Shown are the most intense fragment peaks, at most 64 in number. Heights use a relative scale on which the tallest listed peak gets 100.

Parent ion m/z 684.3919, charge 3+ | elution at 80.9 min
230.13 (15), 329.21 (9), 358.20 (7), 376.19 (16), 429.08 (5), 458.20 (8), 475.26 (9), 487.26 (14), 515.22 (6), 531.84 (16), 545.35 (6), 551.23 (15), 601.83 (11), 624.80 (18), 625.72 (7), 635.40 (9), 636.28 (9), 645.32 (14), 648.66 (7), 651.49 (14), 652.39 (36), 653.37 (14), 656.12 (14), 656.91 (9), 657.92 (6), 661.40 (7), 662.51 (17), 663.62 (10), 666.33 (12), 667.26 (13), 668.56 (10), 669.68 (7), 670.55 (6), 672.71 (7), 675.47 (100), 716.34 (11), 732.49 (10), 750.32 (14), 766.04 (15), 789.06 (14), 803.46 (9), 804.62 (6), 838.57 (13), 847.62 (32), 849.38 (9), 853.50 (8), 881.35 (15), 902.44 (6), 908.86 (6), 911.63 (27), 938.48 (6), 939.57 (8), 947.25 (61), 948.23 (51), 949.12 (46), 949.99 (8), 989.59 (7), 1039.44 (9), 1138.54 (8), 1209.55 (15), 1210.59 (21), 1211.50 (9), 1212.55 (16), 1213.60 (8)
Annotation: y1 (376.19), y2 (475.26), y4 (645.32), y5 (716.34), y6 (803.46), y8 (989.59), y10^2 (601.83), y11^2 (651.49), y14^2 (766.04), y15^2 (847.62), b5 (750.32), b6 (849.38), b8^2 (531.84), b10^2 (624.80), b11^2 (668.56), b13^2 (732.49), b14^2 (789.06), b4-H2O (661.40), b9-H2O^2 (551.23), y2-NH3 or y12^3 (458.20), b15^2 or y15-H2O^2 (838.57), y6 13C (804.62)
First choice: [+229.1629]-QYSAAVGRGESAGIVK[+229.1629]
Confidence in the match: 99%
Elemental formula: C84[13C]8H153N23[15N]2O27
Calculated monoisotopic mass: 2050.1577 Da
Explained intensity: 29%
Cleavages seen: 11 of 15
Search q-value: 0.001
Organism: Mus musculus
Order not fixed by the main ion series: S3-A5, G7-R8, G9-E10

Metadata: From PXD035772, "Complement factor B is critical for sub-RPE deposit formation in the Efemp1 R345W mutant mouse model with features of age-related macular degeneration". Sample species: Mus musculus. The study tests whether alternative complement pathway factor B (Cfb) is needed for sub-RPE deposit formation in Efemp1 R345W knock-in mice, a model with features of age-related macular degeneration. Eye proteomes from aged mice of different genotypes were compared by TMT11 multiplexed quantitative proteomics. All runs are fractions of one pooled labelled sample. Proteins were digested with trypsin. Precursors were fragmented using CID; instrument: Orbitrap Fusion Lumos. MS2 resolution: low (0.5 m/z tolerance).